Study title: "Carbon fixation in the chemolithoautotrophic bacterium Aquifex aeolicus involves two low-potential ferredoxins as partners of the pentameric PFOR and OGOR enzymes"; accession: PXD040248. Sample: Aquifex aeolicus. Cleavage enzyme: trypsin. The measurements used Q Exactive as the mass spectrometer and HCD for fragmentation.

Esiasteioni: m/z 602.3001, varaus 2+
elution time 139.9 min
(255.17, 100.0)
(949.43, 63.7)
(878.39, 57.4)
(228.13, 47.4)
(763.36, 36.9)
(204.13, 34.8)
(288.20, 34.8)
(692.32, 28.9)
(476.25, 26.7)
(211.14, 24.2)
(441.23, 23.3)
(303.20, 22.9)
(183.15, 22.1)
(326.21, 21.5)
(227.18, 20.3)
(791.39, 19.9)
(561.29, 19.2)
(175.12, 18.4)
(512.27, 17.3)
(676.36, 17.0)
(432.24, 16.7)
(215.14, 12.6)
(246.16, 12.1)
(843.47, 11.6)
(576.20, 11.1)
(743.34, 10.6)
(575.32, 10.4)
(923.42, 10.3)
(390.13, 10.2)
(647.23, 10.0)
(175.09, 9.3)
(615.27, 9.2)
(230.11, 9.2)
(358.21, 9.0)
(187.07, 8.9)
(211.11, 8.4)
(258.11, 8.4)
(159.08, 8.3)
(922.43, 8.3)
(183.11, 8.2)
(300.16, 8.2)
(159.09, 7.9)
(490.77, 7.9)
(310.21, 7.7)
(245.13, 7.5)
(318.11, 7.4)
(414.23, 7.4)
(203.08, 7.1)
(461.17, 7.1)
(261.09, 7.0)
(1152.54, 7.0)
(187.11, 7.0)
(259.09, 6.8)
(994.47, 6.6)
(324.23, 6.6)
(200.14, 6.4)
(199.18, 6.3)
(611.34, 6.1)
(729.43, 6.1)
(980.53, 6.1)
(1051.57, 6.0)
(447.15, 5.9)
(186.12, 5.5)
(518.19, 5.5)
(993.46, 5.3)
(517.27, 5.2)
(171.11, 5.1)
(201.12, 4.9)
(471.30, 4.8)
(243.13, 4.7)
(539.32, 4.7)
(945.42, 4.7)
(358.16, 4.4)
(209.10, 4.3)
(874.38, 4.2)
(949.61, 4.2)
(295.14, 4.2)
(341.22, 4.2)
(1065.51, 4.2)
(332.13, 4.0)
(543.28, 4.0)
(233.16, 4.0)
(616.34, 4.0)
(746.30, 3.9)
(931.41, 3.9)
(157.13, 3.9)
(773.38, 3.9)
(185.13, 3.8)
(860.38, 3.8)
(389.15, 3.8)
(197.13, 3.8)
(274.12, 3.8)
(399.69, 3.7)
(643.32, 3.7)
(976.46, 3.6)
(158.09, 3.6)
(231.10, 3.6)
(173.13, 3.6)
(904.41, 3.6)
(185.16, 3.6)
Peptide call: (fo)-IIADAMEEVGK (confidence 0.90)
PTMs: formylation on the N-terminus
Formula: C51H86N12O19S
Theoretical neutral mass: 1202.5853 Da
Error: +0.3 ppm
Matched intensity: 52%
Cleavages seen: 8 of 10
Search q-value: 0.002
Protein's organism: Aquifex aeolicus
Precursor neutral mass: 1202.586 Da
Fragment assignments:
157.13 IA-CO internal
159.08 AD-CO internal
175.09 AM-CO internal
185.13 IA internal
186.12 y2-H2O
187.07 AD internal
187.11 y2-NH3
203.08 AM internal
204.13 y2
227.18 a2
231.10 EE-CO internal
255.17 b2
258.11 ADA internal
259.09 EE internal
261.09 ME internal
300.16 IAD internal
303.20 y3
318.11 DAM internal
326.21 b3
332.13 AME internal
389.15 ADAM internal
390.13 MEE internal
414.23 y4-H2O
432.24 y4
441.23 b4
447.15 DAME internal
461.17 AMEE internal
512.27 b5
543.28 y5-H2O
561.29 y5
643.32 b6
692.32 y6
763.36 y7
860.38 y8-H2O
878.39 y8
949.43 y9